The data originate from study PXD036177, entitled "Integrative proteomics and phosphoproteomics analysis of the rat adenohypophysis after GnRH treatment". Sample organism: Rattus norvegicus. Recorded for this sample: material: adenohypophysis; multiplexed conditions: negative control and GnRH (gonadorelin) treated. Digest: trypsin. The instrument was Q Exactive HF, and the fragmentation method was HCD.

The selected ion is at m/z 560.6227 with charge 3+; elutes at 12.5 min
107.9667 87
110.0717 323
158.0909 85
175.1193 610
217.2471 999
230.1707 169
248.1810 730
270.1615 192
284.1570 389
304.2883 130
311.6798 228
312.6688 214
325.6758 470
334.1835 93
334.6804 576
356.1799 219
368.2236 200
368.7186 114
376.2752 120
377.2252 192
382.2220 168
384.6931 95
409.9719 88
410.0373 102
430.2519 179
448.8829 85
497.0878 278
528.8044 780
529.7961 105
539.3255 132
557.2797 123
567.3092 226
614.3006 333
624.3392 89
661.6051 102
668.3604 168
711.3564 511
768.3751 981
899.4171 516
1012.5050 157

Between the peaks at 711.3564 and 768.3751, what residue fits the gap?
They sit 57.0187 apart, and that matches glycine (G) (residue mass 57.0215).

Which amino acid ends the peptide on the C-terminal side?
Arginine, written R.

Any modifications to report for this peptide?
Yes, the following: a TMT 6/10/11-plex tag on the N-terminus.

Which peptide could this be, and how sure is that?
[+229.1629]-AEHTLMGPGGSTHR, 99%

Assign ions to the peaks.
- 175.12: y1
- 557.28: y5
- 614.30: y6
- 711.36: y7
- 356.18: y7^2
- 768.38: y8
- 384.69: y8^2
- 899.42: y9
- 1012.51: y10
- 430.25: b2
- 567.31: b3
- 284.16: b3^2
- 668.36: b4
- 334.68: b4^2
- 158.09: y1-NH3
- 325.68: b4-H2O^2
- 382.22: b5-H2O^2
- 110.07: imm H
- 230.17: tag ion

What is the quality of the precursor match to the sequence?
We calculate m/z 560.6210, so the error is +3.0 ppm.

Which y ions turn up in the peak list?
y1, y5, y6, y7, y8, y9 and y10.

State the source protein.
ARF GTPase-activating protein GIT1 (Git1, Q9Z272), residues 497 to 510.

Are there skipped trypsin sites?
No missed sites.